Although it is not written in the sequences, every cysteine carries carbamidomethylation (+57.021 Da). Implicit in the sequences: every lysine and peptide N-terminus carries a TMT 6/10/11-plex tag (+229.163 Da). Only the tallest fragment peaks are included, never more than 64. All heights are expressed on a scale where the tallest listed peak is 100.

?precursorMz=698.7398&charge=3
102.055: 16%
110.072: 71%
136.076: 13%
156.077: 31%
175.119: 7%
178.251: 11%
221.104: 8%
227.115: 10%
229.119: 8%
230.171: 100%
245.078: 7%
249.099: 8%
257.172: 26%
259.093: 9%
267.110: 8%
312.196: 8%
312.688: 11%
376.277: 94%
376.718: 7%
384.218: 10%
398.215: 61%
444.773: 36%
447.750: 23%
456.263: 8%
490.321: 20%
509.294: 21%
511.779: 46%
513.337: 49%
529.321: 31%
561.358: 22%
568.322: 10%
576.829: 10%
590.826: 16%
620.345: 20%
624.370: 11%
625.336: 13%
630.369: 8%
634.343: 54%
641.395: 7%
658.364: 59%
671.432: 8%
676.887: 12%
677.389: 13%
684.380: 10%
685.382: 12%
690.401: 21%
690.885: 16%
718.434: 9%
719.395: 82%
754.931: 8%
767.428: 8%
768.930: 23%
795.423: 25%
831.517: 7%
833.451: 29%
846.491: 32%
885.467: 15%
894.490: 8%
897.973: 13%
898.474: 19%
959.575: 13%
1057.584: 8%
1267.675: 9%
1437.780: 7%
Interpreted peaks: 376.277 y1; 490.321 y3; 561.358 y4; 690.401 y5; 846.491 y7; 959.575 y8; 529.321 b3; 658.364 b4; 795.423 b5; 398.215 b5^2+; 894.490 b6; 447.750 b6^2+; 511.779 b7^2+; 568.322 b8^2+; 767.428 b12^2+; 641.395 y11-18^2+; 630.369 a4; 102.055 E immonium; 110.072 H immonium; 230.171 cleaved tag
Putative peptide: LADEHVQLIGVEAGGK
Match confidence: 0.99
Modifications: only the fixed ones
Molecular formula: C87[13C]8H158N22[15N]2O28
Calculated mass: 2093.1886 Da
Error: +4.3 ppm
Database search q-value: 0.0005
Protein match: Tryptophan synthase beta chain (trpB, B8FVH6)
Protein positions: 252-267
Taxon: Desulfitobacterium hafniense
Precursor neutral mass: 2093.198 Da
Specificity: one end was not made by the enzyme

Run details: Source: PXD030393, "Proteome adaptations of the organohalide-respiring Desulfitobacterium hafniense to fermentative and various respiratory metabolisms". Source organism: Desulfitobacterium hafniense DCB-2. Sample conditions: strain: DCB-2; material: cells; extract: OFF-Gel peptide fraction; fraction: 01. The digestion used trypsin. Mass spectrometer: Orbitrap Fusion Lumos. Fragmentation method: HCD.